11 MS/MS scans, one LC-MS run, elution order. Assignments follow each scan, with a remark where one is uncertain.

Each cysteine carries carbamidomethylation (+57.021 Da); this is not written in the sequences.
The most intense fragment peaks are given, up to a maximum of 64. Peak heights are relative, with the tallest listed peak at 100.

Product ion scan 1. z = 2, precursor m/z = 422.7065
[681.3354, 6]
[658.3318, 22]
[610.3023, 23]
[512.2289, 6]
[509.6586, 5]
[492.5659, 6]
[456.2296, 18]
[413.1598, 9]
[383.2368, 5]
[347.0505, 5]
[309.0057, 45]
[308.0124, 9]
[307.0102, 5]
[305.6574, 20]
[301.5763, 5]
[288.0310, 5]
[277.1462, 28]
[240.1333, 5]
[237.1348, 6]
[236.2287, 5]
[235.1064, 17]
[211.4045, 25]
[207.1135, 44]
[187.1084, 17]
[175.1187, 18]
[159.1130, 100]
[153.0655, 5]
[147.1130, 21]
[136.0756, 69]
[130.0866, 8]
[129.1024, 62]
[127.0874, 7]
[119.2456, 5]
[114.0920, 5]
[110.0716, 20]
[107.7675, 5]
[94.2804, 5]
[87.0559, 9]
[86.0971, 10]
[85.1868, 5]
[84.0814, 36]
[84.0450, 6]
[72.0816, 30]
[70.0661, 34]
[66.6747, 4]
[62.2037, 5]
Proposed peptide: YAGPGSHR
Estimated probability: 80%
Labelled peaks: 70.0661 is imm. P, 110.0716 is imm. H, 136.0756 is imm. Y, 175.1187 is y1, 207.1135 is a2, 235.1064 is b2, 277.1462 is y5²⁺, 305.6574 is y6²⁺, 456.2296 is y4, 610.3023 is y6, 681.3354 is y7

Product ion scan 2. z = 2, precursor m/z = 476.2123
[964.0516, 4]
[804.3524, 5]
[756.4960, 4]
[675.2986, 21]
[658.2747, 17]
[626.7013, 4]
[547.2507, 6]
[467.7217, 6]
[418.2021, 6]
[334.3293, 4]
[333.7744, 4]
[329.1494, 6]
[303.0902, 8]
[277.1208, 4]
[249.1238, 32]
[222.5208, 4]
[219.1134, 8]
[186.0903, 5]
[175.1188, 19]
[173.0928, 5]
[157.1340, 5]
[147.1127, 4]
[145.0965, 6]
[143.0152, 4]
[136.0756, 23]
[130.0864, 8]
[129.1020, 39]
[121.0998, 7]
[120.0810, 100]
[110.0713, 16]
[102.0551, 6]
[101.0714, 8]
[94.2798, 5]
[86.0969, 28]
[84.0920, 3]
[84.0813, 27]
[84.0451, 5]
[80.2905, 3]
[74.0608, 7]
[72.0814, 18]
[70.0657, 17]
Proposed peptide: FEQENER
Estimated probability: 85%
Calculated mass: 950.4094 Da
Labelled peaks: 84.0451 is imm. E-H2O, 101.0714 is imm. Q, 102.0551 is imm. E, 120.0810 is imm. F, 175.1188 is y1, 249.1238 is a2, 277.1208 is b2, 329.1494 is y5-H2O²⁺, 418.2021 is y3, 547.2507 is y4, 658.2747 is y5-NH3, 675.2986 is y5, 804.3524 is y6

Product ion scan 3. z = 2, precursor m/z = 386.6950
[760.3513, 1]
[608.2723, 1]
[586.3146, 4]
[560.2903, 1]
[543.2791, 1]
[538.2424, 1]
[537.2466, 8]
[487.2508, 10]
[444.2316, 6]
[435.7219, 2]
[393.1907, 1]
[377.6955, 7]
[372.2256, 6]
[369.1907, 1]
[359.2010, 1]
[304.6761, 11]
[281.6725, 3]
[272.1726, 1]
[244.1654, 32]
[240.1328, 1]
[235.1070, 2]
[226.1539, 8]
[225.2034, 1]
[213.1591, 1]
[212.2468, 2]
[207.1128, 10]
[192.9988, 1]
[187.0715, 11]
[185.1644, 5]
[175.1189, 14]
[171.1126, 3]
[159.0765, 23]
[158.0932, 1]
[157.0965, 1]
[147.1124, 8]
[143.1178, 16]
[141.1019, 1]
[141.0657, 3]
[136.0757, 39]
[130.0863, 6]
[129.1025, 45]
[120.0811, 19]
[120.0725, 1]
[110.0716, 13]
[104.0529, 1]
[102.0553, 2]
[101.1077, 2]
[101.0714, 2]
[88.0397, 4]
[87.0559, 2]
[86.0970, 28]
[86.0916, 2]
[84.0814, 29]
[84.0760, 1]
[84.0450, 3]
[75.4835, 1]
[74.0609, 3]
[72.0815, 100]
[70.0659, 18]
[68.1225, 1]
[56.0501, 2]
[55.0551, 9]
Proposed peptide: DAVDGAPK
Estimated probability: 80%
Labelled peaks: 70.0659 is imm. P, 72.0815 is imm. V, 84.0814 is imm. K-NH3, 88.0397 is a1, 101.1077 is imm. K, 129.1025 is y1-H2O, 130.0863 is y1-NH3, 143.1178 is AV-CO internal, 147.1124 is y1, 159.0765 is a2, 171.1126 is AV internal, 187.0715 is b2, 226.1539 is y2-H2O, 244.1654 is y2, 372.2256 is y4, 377.6955 is parent-H2O²⁺, 487.2508 is y5, 586.3146 is y6, 608.2723 is b7-H2O

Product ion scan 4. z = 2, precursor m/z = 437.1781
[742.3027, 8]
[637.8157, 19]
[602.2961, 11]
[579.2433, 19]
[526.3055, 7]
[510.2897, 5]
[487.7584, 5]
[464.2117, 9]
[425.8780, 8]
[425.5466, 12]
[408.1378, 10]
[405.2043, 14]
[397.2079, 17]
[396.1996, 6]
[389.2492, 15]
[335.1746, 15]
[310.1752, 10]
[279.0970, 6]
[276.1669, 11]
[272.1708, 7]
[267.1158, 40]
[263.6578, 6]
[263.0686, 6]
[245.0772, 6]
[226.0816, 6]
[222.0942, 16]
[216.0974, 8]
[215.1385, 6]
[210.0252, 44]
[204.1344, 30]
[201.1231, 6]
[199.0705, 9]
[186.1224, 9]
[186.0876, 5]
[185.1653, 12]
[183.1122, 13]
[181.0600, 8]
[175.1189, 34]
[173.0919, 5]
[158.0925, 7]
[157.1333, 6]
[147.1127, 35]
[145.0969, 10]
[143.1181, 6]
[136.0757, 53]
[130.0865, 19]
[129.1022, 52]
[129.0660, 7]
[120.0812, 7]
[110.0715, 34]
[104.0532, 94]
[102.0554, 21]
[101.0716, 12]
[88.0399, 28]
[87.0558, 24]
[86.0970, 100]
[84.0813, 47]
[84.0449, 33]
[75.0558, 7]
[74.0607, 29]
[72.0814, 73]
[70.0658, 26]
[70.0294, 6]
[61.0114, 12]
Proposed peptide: MYDEMGK
Estimated probability: 95%
Calculated mass: 872.3408 Da
Labelled peaks: 84.0449 is imm. E-H2O, 84.0813 is imm. K-NH3, 88.0399 is imm. D, 102.0554 is imm. E, 104.0532 is imm. M, 129.1022 is y1-H2O, 130.0865 is y1-NH3, 136.0757 is imm. Y, 147.1127 is y1, 186.1224 is y2-H2O, 204.1344 is y2, 267.1158 is a2, 335.1746 is y3, 408.1378 is YDE internal, 464.2117 is y4, 579.2433 is y5, 742.3027 is y6

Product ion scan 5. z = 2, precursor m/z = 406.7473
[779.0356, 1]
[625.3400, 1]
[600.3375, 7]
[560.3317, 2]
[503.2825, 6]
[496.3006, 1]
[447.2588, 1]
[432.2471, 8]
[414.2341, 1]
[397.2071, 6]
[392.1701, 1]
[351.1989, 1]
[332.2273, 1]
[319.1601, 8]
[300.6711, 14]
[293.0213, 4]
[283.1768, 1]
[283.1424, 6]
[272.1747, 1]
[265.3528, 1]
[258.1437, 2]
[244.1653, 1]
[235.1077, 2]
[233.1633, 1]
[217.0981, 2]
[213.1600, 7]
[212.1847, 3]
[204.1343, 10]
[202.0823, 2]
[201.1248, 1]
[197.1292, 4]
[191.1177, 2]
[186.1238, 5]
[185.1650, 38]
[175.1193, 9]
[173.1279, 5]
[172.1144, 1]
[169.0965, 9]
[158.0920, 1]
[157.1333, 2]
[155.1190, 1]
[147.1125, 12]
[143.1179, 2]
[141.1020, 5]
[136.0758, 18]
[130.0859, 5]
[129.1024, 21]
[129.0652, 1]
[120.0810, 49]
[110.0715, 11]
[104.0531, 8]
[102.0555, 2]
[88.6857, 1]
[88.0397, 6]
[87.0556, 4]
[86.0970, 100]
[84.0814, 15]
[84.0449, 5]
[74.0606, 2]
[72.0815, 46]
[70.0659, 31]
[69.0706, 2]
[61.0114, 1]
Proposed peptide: no peptide assigned

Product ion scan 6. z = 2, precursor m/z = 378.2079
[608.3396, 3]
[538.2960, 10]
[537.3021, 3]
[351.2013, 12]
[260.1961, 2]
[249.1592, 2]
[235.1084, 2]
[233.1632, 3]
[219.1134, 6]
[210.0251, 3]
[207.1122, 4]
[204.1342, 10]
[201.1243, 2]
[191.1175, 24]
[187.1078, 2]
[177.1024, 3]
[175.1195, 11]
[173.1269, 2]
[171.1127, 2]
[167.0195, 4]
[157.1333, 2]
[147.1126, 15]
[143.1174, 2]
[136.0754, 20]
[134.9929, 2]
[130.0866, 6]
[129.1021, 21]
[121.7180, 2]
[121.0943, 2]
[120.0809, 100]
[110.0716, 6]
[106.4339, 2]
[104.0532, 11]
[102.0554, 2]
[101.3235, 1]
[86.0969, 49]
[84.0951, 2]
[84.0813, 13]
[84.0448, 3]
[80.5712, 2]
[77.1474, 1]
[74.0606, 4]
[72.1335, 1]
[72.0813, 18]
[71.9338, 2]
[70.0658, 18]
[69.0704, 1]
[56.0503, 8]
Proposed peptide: FAVSFGK
Estimated probability: 75%
Labelled peaks: 72.0813 is imm. V, 84.0813 is imm. K-NH3, 120.0809 is imm. F, 129.1021 is y1-H2O, 130.0866 is y1-NH3, 143.1174 is AV-CO internal, 147.1126 is y1, 171.1127 is AV internal, 187.1078 is y2-NH3, 191.1175 is a2, 204.1342 is y2, 207.1122 is SF-CO internal, 219.1134 is b2, 235.1084 is SF internal, 351.2013 is y3, 537.3021 is y5, 608.3396 is y6

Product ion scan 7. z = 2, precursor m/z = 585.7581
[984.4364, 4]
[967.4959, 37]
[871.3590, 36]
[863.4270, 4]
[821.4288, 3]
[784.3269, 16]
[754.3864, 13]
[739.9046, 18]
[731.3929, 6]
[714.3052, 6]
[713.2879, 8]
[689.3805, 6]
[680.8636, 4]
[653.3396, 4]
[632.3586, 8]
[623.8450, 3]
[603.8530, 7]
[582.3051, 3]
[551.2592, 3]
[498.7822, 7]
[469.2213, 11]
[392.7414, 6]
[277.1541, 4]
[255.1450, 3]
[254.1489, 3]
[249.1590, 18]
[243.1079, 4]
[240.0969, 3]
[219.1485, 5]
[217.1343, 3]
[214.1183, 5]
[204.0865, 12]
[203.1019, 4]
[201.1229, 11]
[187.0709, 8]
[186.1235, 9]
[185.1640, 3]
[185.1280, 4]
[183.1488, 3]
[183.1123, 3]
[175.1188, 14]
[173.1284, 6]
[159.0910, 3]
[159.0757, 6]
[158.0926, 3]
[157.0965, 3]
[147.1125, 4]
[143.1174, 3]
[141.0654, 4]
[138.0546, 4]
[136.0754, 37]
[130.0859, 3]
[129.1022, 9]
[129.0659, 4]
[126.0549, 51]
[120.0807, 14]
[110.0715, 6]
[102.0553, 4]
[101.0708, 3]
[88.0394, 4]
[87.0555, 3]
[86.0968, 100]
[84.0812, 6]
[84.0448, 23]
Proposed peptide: ADISAEDYMR
Estimated probability: 85%
Calculated mass: 1169.5023 Da
Labelled peaks: 84.0448 is imm. E-H2O, 86.0968 is imm. L/I, 88.0394 is imm. D, 102.0553 is imm. E, 136.0754 is imm. Y, 158.0926 is y1-NH3, 159.0757 is a2, 175.1188 is y1, 187.0709 is b2, 469.2213 is y3, 713.2879 is y5, 784.3269 is y6, 871.3590 is y7, 984.4364 is y8

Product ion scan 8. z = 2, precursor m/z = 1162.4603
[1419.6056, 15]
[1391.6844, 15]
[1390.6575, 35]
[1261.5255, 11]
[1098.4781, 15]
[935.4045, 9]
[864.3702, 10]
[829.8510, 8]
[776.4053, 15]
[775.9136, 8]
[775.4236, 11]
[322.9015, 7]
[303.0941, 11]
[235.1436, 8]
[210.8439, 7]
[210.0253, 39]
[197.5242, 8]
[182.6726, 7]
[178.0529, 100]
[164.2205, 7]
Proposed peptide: none found

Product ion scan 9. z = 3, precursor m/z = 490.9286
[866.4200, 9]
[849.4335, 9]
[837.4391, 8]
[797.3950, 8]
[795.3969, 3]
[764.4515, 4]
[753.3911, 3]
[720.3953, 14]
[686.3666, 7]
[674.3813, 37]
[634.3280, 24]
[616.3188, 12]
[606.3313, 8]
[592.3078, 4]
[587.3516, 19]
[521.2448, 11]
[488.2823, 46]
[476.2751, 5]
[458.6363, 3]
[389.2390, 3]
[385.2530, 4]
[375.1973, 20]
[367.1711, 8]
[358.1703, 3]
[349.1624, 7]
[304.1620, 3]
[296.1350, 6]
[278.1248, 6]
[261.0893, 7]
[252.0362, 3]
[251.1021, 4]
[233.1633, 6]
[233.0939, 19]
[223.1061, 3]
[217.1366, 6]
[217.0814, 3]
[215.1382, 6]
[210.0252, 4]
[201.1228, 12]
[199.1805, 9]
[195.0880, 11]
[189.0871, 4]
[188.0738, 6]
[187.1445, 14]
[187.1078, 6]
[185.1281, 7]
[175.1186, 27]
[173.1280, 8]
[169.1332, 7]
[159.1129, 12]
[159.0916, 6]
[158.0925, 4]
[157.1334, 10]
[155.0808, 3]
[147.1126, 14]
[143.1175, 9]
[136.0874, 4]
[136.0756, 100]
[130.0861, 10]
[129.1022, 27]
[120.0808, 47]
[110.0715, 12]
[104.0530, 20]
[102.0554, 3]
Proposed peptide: GHVAPGLYSTLAER
Estimated probability: 35%
Labelled peaks: 102.0554 is imm. E, 110.0715 is imm. H, 136.0756 is imm. Y, 158.0925 is y1-NH3, 175.1186 is y1, 195.0880 is b2, 304.1620 is y2, 358.1703 is y3-NH3, 375.1973 is y3, 488.2823 is y4

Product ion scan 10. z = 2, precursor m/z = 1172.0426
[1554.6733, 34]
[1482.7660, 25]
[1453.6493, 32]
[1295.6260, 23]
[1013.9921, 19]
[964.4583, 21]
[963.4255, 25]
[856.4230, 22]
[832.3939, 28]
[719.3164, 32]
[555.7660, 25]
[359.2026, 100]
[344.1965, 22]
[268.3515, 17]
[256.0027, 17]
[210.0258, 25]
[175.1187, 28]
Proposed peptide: EFLGNDLTNNYVMLMNDPSR
Estimated probability: 90%
Calculated mass: 2342.0671 Da
Labelled peaks: 175.1187 is y1, 344.1965 is VML internal, 359.2026 is y3, 719.3164 is y6, 832.3939 is y7, 963.4255 is y8, 1453.6493 is y12, 1554.6733 is y13

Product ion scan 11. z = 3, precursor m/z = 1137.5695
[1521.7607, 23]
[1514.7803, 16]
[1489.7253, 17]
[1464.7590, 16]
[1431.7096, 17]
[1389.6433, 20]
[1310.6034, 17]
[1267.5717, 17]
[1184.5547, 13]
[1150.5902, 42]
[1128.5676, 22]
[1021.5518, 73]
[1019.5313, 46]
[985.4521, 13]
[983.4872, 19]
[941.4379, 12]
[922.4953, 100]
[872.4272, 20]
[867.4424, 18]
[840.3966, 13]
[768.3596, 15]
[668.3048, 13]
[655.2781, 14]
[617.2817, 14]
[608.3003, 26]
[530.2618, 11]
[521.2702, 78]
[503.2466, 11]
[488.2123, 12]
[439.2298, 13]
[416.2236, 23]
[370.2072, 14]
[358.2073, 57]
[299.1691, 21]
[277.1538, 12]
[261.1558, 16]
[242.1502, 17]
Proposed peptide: NIAAFGGDPNNITLFGESAGGASVSLQTLSPYNK
Estimated probability: 90%
Calculated mass: 3409.6790 Da
Labelled peaks: 261.1558 is y2, 299.1691 is b3, 370.2072 is b4, 439.2298 is PNNI internal, 521.2702 is y4, 608.3003 is y5, 1150.5902 is y10, 1184.5547 is b12, 1464.7590 is y14, 1521.7607 is y15

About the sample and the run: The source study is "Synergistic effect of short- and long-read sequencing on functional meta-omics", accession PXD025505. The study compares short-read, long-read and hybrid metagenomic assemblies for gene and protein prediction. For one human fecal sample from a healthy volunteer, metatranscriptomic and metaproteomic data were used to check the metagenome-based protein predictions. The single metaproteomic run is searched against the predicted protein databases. Experimental condition: organism: human gut metagenome; material: feces; clinical group: healthy; extract: protein fraction from sequential DNA/RNA/protein extraction, in-gel tryptic digest. Digestion: trypsin. Run on Q Exactive HF.